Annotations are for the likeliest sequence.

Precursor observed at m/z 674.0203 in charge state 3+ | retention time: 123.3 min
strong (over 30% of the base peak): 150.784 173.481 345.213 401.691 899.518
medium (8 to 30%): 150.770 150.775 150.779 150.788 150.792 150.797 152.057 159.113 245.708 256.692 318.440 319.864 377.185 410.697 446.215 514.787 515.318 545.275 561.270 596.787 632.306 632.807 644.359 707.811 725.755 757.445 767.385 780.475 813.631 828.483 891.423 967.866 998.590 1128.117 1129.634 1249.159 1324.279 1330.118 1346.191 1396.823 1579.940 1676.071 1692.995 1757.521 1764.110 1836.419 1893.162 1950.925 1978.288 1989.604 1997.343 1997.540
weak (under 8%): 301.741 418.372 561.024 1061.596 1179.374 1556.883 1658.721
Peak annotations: y3+ (345.213), y9+ (899.518), y7+ (757.445), b10+ (891.423), y8+ (828.483), y5+ (515.318), y6+ (644.359), y10+ (998.590), y11+ (1129.634)
Sequence: M[Oxidation]SGIATATAAMVAALEGLPTK, 90%
Modifications: oxidation on M1
Elemental formula: C86H150N22O29S2
Error: +0.5 ppm
Intensity explained: 24%
Cleavages seen: 8 of 20
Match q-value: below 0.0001
Protein's organism: Chlamydomonas reinhardtii
Neutral mass: 2019.039 Da
Order not shown by the fragments: M1-A10, G17-L18, P19-K21

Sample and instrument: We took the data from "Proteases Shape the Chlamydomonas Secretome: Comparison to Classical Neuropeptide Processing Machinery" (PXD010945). Source organism: Chlamydomonas reinhardtii. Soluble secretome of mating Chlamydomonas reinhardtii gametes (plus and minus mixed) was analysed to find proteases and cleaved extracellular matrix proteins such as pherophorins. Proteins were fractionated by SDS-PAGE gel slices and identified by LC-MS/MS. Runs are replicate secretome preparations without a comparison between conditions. Recorded for this sample: material: soluble secretome of mating gametes; extract: SDS-PAGE gel slice, tryptic digest. The proteins were cleaved with trypsin. Acquired on Orbitrap Fusion with HCD.